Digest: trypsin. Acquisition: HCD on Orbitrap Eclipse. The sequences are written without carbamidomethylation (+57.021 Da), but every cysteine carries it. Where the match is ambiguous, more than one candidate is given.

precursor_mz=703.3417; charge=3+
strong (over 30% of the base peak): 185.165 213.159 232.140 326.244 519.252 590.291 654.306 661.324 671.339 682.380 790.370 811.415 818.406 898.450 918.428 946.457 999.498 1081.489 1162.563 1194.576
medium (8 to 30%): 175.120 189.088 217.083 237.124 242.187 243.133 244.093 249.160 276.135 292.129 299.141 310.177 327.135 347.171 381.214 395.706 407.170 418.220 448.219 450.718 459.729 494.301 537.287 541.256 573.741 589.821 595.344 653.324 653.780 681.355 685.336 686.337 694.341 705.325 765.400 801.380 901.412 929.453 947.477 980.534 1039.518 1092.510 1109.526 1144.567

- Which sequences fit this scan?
  LKDAENFQYTSESTLAYK
Estimated probability: 99%

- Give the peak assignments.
  242.187 (b2) | 310.177 (y2) | 381.214 (y3) | 494.301 (y4) | 595.344 (y5) | 653.324 (b6-18) | 654.306 (b6-17) | 671.339 (b6) | 682.380 (y6) | 705.325 (b12-17^2+) | 801.380 (b7-17) | 811.415 (y7) | 818.406 (b7) | 898.450 (y8) | 929.453 (b8-17) | 946.457 (b8) | 999.498 (y9) | 1092.510 (b9-17) | 1109.526 (b9) | 1144.567 (y10-18) | 1162.563 (y10)

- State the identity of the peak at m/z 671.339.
  Ion: b6. m/z: 671.339. Corresponds to the first 6 residues (LKDAEN), charge 1+.

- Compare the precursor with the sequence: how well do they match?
  Theoretical m/z = 703.3443, thus error = -3.6 ppm.

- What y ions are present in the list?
  y2, y3, y4, y5, y6, y7, y8, y9 and y10.

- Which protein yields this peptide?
  NAD(P)H dehydrogenase [quinone] 1 (Nqo1, G3I015), residues 60 to 77.